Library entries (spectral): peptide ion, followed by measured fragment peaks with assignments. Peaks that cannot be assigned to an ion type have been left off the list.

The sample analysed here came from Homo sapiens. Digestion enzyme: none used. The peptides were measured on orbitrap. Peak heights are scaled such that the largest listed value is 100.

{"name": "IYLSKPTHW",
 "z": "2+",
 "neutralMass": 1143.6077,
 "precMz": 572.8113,
 "peak_mz": [84.081, 86.097, 110.072, 136.076, 159.092, 201.124, 205.098, 249.160, 277.155, 336.167, 342.155, 390.239, 540.256, 668.349, 755.381, 868.469, 1031.530],
 "ab": [7.3, 84.1, 19.7, 65.7, 9.2, 5.6, 17.0, 100.0, 65.5, 6.4, 20.9, 6.9, 48.3, 9.8, 42.9, 83.8, 77.2],
 "assignment": ["imm(K-NH3)", "imm(L/I)", "imm(H)", "imm(Y)", "imm(W)", "int LS", "y1+", "a2+", "b2+", "int PTH", "y2+", "b3+", "y4+", "y5+", "y6+", "y7+", "y8+"]}
Est. probability: 99%

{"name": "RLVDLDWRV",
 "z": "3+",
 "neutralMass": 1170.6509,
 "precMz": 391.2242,
 "peak_mz": [86.097, 88.040, 270.193, 274.188, 369.261, 460.268, 484.289, 575.295, 597.373],
 "ab": [68.4, 19.1, 9.2, 7.8, 10.8, 82.8, 100.0, 41.9, 7.5],
 "assignment": ["imm(L/I)", "imm(D)", "b2+", "y2+", "b3+", "y3+", "b4+", "y4+", "b5+"]}
Est. probability: 99%